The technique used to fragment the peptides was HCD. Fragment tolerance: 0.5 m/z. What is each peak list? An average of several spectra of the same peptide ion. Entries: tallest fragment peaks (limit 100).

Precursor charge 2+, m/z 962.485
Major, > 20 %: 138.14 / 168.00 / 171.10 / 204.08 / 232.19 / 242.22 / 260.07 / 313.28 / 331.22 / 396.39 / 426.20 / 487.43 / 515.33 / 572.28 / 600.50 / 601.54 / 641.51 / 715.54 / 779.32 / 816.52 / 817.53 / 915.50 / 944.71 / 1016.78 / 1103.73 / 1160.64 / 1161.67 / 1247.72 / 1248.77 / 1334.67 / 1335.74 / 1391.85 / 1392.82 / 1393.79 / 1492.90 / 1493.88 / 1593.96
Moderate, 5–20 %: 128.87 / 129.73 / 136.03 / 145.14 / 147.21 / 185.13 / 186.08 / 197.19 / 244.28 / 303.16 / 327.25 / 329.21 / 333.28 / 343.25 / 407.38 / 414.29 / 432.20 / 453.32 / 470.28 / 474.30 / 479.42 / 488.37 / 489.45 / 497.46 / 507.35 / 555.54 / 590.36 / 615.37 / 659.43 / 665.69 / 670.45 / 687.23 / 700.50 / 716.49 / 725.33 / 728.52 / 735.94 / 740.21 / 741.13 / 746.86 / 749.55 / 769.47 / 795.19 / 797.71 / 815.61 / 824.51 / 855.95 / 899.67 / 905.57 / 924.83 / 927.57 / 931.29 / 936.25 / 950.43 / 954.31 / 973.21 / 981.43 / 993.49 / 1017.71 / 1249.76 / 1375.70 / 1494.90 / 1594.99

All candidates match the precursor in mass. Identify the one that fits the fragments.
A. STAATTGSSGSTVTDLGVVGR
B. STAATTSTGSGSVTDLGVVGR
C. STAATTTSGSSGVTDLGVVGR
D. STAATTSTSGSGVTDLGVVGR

Choice A, STAATTGSSGSTVTDLGVVGR. Series b and y, matched ions: 21 for A, 15 for B, 15 for C and 15 for D.

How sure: 0.99
Annotated peaks:
487.43  y(5)
600.50  y(6)
715.54  y(7)
816.52  y(8)
915.50  y(9)
1016.78  y(10)
1103.73  y(11)
1160.64  y(12)
1247.72  y(13)
1334.67  y(14)
1391.85  y(15)
1492.90  y(16)
797.71  y(17)++
260.07  b(3)
432.20  b(5)
590.36  b(7)
470.28  y(5)-NH3
171.10  b(2)-H2O
242.22  b(3)-H2O
414.29  b(5)-H2O
515.33  b(6)-H2O
572.28  b(7)-H2O
659.43  b(8)-H2O
303.16  a(4)
232.19  y(2) or a(3)
313.28  b(4)-H2O or y(3)-H2O
331.22  y(3) or b(4)
1593.96  y(17) or b(18)
488.37  y(5) iso1
601.54  y(6) iso1
716.49  y(7) iso1
817.53  y(8) iso1
1017.71  y(10) iso1
1161.67  y(12) iso1
1248.77  y(13) iso1
1335.74  y(14) iso1
1392.82  y(15) iso1
1493.88  y(16) iso1